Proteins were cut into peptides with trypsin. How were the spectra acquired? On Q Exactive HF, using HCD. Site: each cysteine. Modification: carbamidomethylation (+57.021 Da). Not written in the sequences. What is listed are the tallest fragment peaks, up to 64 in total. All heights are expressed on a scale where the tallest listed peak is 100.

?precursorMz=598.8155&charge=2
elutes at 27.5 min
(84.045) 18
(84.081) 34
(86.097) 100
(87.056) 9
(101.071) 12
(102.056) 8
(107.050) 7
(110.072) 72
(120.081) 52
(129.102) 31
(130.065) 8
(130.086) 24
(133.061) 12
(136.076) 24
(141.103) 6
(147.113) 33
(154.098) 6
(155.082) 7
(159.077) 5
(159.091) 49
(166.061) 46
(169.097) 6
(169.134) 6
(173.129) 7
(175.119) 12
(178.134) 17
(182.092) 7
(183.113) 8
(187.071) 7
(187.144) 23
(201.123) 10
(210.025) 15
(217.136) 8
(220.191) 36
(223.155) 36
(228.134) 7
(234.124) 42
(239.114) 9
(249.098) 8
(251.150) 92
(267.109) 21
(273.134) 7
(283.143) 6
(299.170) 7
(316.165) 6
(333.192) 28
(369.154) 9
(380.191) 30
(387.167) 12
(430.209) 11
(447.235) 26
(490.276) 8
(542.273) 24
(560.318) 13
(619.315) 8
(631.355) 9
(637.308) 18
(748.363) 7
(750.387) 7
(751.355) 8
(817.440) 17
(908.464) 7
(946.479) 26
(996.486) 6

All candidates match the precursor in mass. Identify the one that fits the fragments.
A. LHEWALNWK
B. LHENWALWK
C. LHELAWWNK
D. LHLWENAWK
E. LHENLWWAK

Chosen: A (LHEWALNWK).

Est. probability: 0.99
Assigned peaks:
147.113  y1
333.192  y2
447.235  y3
560.318  y4
631.355  y5
817.440  y6
946.479  y7
542.273  y8²⁺
251.150  b2
380.191  b3
637.308  b5
750.387  b6
129.102  y1-H2O
130.086  y1-NH3
316.165  y2-NH3
430.209  y3-NH3
223.155  a2
228.134  LN internal
239.114  HE-CO internal
249.098  HE-H2O internal
267.109  HE internal
299.170  ALN internal
369.154  EWA-H2O internal
387.167  EWA internal
84.045  imm(E-H2O)
84.081  imm(K-NH3)
86.097  imm(L/I)
87.056  imm(N)
102.056  imm(E)
110.072  imm(H)
159.091  imm(W)